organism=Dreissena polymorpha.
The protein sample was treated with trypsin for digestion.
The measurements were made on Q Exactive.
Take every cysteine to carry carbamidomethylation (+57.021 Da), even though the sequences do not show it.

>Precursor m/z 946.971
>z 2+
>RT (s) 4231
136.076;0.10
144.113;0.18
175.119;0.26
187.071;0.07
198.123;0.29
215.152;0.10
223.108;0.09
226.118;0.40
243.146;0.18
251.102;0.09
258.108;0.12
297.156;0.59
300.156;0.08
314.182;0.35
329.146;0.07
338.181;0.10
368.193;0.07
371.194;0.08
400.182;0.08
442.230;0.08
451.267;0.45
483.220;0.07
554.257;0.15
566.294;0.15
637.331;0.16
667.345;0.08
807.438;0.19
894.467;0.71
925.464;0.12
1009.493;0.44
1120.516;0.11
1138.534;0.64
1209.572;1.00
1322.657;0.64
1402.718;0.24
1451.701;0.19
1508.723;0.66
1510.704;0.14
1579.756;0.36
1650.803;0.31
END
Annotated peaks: 175.12 -> y1 +R, 338.18 -> y2 +Y, 451.27 -> y3 +L, 566.29 -> y4 +D, 637.33 -> y5 +A, 807.44 -> y7 +GL, 894.47 -> y8 +S, 1009.49 -> y9 +D, 1138.53 -> y10 +E, 1209.57 -> y11 +A, 1322.66 -> y12 +L, 1451.70 -> y13 +E, 1508.72 -> y14 +G, 1579.76 -> y15 +A, 1650.80 -> y16 +A, 243.15 -> b2 +K(carb)A, 314.18 -> b3 +A, 1120.52 -> y10-H2O, 226.12 -> b2-NH3, 297.16 -> b3-NH3, 368.19 -> b4-NH3, 554.26 -> b6-NH3, 667.35 -> b7-NH3, 144.11 -> a1, 215.15 -> a2, 187.07 -> internal GE, 258.11 -> internal AGE, 300.16 -> internal GEL, 329.15 -> internal AAGE, 371.19 -> internal AGEL, 136.08 -> imm. Y
Suggested sequence: K(carb)AAAGELAEDSGLADLYR
Probability correct: 0.60
Next best: (carb)-KAAAGELAEDSGLADLYR (0.30)
The fragments leave the site open.
Source protein: EF-hand domain-containing protein (DPMN_123039, A0A9D4GTP7) | Protein positions: 111-128 | Species: Dreissena polymorpha